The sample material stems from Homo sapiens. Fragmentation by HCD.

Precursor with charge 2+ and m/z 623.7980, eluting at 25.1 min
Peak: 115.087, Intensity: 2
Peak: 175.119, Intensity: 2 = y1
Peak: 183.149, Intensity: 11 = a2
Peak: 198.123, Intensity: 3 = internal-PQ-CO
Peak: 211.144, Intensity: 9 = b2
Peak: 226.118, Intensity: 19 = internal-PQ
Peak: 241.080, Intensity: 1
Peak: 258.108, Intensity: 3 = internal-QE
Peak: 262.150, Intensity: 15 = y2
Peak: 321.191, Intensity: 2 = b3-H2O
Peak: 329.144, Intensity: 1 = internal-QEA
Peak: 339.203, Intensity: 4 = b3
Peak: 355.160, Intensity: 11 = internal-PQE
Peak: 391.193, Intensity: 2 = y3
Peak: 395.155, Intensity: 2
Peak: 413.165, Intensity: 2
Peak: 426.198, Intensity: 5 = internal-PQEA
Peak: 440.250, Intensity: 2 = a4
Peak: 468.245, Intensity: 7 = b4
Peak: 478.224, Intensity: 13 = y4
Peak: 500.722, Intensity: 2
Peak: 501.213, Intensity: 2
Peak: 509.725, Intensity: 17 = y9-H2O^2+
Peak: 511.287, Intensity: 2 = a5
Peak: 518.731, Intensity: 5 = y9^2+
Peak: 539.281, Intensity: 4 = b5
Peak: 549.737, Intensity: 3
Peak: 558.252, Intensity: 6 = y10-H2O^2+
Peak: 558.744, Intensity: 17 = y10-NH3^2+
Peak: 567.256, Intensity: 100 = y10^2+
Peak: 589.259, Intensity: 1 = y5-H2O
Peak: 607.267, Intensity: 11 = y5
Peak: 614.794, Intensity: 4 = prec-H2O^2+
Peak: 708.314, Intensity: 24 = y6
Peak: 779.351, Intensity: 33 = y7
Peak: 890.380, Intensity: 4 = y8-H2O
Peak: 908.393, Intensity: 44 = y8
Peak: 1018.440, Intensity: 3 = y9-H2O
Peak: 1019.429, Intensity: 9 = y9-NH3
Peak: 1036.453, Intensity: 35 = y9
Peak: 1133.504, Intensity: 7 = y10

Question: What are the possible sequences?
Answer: LPQEATESESR (99%)

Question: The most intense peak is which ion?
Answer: The annotation at m/z 567.256 is y10^2+, which stands for the last 10 residues (PQEATESESR), charge 2+.

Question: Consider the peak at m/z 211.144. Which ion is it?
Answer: The peak at m/z 211.144 belongs to b2, i.e. the first 2 residues (LP), charge 1+.

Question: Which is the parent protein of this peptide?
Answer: Brevican core protein (BCAN, Q96GW7), residues 392 to 402.

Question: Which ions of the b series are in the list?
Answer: b2, b3, b4 and b5.